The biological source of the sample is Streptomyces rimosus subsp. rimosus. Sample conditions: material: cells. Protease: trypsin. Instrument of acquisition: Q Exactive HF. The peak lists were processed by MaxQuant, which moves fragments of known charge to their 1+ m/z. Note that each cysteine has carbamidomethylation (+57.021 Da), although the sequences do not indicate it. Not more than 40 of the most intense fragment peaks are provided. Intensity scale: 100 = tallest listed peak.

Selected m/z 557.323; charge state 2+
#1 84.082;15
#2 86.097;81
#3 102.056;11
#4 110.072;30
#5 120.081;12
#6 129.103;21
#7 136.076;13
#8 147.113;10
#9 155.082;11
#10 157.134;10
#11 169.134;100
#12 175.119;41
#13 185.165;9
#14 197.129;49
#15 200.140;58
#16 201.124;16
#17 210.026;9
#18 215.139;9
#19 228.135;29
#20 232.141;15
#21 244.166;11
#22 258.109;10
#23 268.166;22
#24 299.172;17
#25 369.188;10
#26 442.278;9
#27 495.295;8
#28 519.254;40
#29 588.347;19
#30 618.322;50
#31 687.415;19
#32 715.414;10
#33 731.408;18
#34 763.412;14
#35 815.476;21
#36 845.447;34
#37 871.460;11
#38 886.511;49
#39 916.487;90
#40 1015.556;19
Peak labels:
- Imm-L/I, 86.097
- y1, 175.119
- a2, 200.140
- b2, 228.135
- b3, 299.172
- y6, 588.347
- y7, 687.415
- y8, 815.476
- y9, 886.511
Best hit: NIAQVATAVAR [confident, 99%]
Modified residues: none; Chemical formula: C47H84N16O15; Bond coverage: 5 of 10; Protein match: histidine kinase (rcsC, A0ABY3YXY5); Protein positions: 689-699